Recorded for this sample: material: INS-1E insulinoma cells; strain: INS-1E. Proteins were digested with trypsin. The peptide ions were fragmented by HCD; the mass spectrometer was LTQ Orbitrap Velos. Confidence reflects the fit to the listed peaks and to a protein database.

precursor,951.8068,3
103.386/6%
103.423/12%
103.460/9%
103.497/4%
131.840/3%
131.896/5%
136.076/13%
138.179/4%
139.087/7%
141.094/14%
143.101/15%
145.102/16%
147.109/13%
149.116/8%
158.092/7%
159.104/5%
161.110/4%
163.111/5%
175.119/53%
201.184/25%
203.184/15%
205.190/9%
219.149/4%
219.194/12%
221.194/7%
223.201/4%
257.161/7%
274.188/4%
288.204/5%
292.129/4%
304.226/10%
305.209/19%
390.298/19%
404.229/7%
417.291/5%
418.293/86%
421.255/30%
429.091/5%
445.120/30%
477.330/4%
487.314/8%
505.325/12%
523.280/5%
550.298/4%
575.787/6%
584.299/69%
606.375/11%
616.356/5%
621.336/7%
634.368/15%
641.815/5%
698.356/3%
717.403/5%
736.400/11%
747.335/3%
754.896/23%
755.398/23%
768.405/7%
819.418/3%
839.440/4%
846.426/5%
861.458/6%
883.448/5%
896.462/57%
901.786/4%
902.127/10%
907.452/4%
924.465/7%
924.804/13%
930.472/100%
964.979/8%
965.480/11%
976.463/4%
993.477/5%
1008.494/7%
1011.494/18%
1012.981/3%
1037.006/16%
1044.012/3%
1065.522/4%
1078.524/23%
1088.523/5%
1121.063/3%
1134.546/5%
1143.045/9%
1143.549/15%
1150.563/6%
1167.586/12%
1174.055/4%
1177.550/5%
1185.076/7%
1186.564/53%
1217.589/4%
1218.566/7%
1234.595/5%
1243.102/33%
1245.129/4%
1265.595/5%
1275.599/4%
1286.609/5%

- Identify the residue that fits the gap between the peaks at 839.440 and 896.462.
  The residue matching the gap of 57.022 is glycine (G), residue mass 57.021.

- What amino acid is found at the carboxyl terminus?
  Arginine, written R.

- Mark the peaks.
  y(1)+ = 175.119, y(2)+ = 274.188, y(3)+ = 421.255, y(4)+ = 550.298, y(5)+ = 621.336, y(6)+ = 768.405, y(7)+ = 839.440, y(8)+ = 896.462, y(9)+ = 1011.494, y(10)+ = 1167.586, y(10)++ = 584.299, y(11)++ = 641.815, y(12)++ = 698.356, y(13)++ = 754.896, y(14)++ = 819.418, y(15)++ = 883.448, y(16)++ = 964.979, y(17)++ = 1008.494, y(18)++ = 1037.006, y(21)++ = 1218.566, b(1)+ = 418.293, b(2)+ = 505.325, b(3)+ = 634.368, b(7)+ = 1088.523, y(1)-NH3+ = 158.092, y(2)-NH3+ = 257.161, y(3)-NH3+ = 404.229, y(9)-H2O+ = 993.477, y(10)-NH3+ = 1150.563, y(10)-NH3++ = 575.787, y(11)-NH3+ = 1265.595, y(21)-CH4SO++ = 1186.564, b(2)-H2O+ = 487.314, b(3)-H2O+ = 616.356, b(4)-CH4SO+ = 717.403, b(6)-CH4SO+ = 861.458, b(6)-H2O+ = 907.452, b(18)-H2O++ = 1143.549, a(1)+ = 390.298, a(2)+ = 477.330, a(3)+ = 606.375, p-CH4SO+++ = 930.472, int. YQ = 292.129, Imm-Y = 136.076, tag ion = 305.209, y(13)++ isotope = 755.398, y(16)++ isotope = 965.480

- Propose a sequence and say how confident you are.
  [+304.2054]-ISEM[+15.9949]GSYQELLDRDGAFAEFVR 0.99

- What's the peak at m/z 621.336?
  That's y(5)+ at m/z 621.336, in other words the last 5 residues (AEFVR), charge 1+.